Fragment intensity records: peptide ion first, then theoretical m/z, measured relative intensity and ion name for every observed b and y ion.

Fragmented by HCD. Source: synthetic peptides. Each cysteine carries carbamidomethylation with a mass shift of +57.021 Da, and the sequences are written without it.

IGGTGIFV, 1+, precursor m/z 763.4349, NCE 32
171.113;90 <b2>
228.134;60 <b3>
265.155;390 <y2>
329.182;190 <b4>
378.239;40 <y3>
386.203;999 <b5>
499.287;250 <b6>
646.356;50 <b7>

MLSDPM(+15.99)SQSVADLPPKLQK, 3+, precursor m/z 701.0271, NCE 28
147.113;61 <y1>
245.132;438 <b2>
275.171;20 <y2>
332.164;82 <b3>
355.732;163 <y6(2+)>
388.255;20 <y3>
412.274;82 <y7(2+)>
447.191;143 <b4>
505.306;10 <y9(2+)>
598.356;20 <y11(2+)>
613.403;82 <y5>
705.901;41 <y13(2+)>
710.456;683 <y6>
779.419;41 <y14(2+)>
823.540;163 <y7>
827.945;999 <y15(2+)>
885.459;122 <y16(2+)>
906.370;20 <b8>
928.975;877 <y17(2+)>
938.567;112 <y8>
985.517;133 <y18(2+)>
993.402;41 <b9>
1009.604;163 <y9>
1108.672;20 <y10>
1195.704;61 <y11>
1278.534;41 <b12>

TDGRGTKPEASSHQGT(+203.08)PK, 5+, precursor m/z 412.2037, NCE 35
147.113;290 <y1>
217.082;40 <b2>
244.166;999 <y2>
407.214;30 <b8(2+)>
430.204;40 <b4>
442.213;40 <b13(3+)>
447.881;40 <y11(3+)>
484.899;30 <b14(3+)>
487.226;130 <b5>
503.906;20 <b15(3+)>
588.274;90 <b6>
594.286;40 <b12(2+)>
605.314;100 <y4>
662.816;140 <b13(2+)>
716.369;230 <b7>

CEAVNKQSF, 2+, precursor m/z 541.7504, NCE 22
166.086;749 <y1>
253.118;699 <y2>
290.081;769 <b2>
361.118;519 <b3>
459.211;699 <b8(2+)>
460.186;240 <b4>
623.315;559 <y5>
722.383;390 <y6>
793.420;999 <y7>
830.383;480 <b7>
917.415;420 <b8>

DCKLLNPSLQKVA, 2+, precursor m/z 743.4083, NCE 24
276.065;100 <b2>
317.218;100 <y3>
517.244;200 <b4>
630.328;200 <b5>
685.895;500 <y12(2+)>
698.884;999 <b12(2+)>
742.446;400 <y7>
744.371;300 <b6>
856.489;200 <y8>
969.573;200 <y9>
1082.657;100 <y10>
1169.598;100 <b10>

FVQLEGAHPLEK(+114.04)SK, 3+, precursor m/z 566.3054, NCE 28
147.113;20 <y1>
234.145;30 <y2>
247.144;240 <b2>
375.203;140 <b3>
408.235;60 <y6(2+)>
476.283;30 <y3>
476.764;50 <y7(2+)>
488.287;20 <b4>
512.283;20 <y8(2+)>
540.793;190 <y9(2+)>
605.325;330 <y4>
617.329;10 <b5>
661.857;669 <y11(2+)>
725.886;999 <y12(2+)>
745.388;10 <b7>
775.420;170 <y13(2+)>
815.462;300 <y6>
952.521;50 <y7>
1023.558;10 <y8>
1080.580;40 <y9>
1209.622;30 <y10>